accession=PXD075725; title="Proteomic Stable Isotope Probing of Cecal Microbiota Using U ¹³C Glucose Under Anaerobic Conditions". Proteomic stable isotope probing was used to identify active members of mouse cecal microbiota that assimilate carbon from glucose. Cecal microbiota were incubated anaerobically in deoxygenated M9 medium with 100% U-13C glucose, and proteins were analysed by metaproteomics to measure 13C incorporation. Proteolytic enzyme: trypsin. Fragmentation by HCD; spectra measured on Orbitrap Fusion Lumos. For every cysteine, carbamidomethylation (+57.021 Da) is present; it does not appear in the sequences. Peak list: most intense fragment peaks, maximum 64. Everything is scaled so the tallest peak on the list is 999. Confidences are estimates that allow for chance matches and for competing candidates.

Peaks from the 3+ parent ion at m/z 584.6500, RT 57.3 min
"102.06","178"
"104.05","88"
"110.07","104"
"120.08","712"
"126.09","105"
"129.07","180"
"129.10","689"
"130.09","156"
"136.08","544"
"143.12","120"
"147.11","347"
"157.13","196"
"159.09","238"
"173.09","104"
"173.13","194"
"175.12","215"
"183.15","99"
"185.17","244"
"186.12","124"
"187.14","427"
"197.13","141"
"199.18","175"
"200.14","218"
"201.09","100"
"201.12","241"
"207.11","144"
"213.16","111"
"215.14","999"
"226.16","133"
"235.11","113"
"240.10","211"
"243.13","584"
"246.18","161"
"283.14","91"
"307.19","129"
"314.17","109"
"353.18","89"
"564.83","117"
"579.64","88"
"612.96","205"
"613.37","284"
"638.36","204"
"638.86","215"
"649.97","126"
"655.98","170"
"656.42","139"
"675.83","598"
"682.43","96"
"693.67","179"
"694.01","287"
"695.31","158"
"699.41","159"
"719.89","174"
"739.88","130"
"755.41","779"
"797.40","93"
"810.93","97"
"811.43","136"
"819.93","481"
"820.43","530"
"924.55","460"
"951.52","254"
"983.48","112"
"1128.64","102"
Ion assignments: 102.06 (imm(E)), 120.08 (imm(F)), 129.10 (y1-H2O), 130.09 (y1-NH3), 136.08 (imm(Y)), 147.11 (y1), 173.09 (int EA-CO), 185.17 (int LV-CO), 201.09 (int EA), 207.11 (int AY-CO), 213.16 (int LV), 215.14 (a2), 226.16 (int PK), 235.11 (int AY), 243.13 (b2), 246.18 (y2), 314.17 (b3), 564.83 (y10^2), 638.36 (y11^2), 638.86 (y11^2 M+1), 699.41 (y6), 719.89 (y12^2), 755.41 (y13^2), 810.93 (y14-H2O^2), 811.43 (y14-NH3^2), 819.93 (y14^2), 820.43 (y14^2 M+1), 924.55 (y8), 1128.64 (y10)
Rank 1: IEAYFGFPKPNELVK
ID confidence: 99%
Alternative assignments: -
Molecular formula: C85H126N18O22
Share of listed intensity explained: 58%
Backbone bonds with an ion: 9 of 14
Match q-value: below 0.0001
Residues the ladder does not order: G6-F7, P8-K9, P10-L13